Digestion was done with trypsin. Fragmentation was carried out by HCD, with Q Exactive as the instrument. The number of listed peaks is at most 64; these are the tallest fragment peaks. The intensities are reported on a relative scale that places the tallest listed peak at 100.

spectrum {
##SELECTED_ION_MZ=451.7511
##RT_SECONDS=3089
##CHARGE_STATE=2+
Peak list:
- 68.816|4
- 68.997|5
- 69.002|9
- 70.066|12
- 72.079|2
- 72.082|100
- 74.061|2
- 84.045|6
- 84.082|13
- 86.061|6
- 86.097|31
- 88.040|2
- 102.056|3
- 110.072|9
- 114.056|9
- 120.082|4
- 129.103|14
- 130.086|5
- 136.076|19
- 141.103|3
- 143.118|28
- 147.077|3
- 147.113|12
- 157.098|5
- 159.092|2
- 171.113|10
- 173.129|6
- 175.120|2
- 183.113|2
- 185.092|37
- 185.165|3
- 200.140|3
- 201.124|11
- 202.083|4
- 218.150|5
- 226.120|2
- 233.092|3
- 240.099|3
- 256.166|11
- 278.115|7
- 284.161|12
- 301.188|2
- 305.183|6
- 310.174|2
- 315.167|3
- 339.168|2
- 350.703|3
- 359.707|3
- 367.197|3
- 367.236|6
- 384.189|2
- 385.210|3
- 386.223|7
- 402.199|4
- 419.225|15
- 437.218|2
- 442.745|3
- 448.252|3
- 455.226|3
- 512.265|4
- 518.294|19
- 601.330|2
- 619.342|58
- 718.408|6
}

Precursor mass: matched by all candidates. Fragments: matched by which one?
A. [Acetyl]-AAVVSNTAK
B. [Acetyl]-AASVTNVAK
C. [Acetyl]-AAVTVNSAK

C. How many b and y ions does each candidate match? 9 for A, 6 for B and 13 for C.

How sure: 99%
Peak assignments: 147.113 y1; 218.150 y2; 305.183 y3; 419.225 y4; 518.294 y5; 619.342 y6; 310.174 y6(2+); 718.408 y7; 359.707 y7(2+); 114.056 b1; 185.092 b2; 284.161 b3; 385.210 b4; 129.103 y1-H2O; 130.086 y1-NH3; 200.140 y2-H2O; 201.124 y2-NH3; 402.199 y4-NH3; 601.330 y6-H2O; 350.703 y7-H2O(2+); 386.223 y8-H2O(2+); 367.197 b4-H2O; 86.061 a1; 157.098 a2; 256.166 a3; 442.745 prec-H2O(2+); 143.118 internal AV-CO; 171.113 internal AV; 202.083 internal NS; 315.167 internal TVN; 72.082 Imm-V; 74.061 Imm-T; 84.082 Imm-K-NH3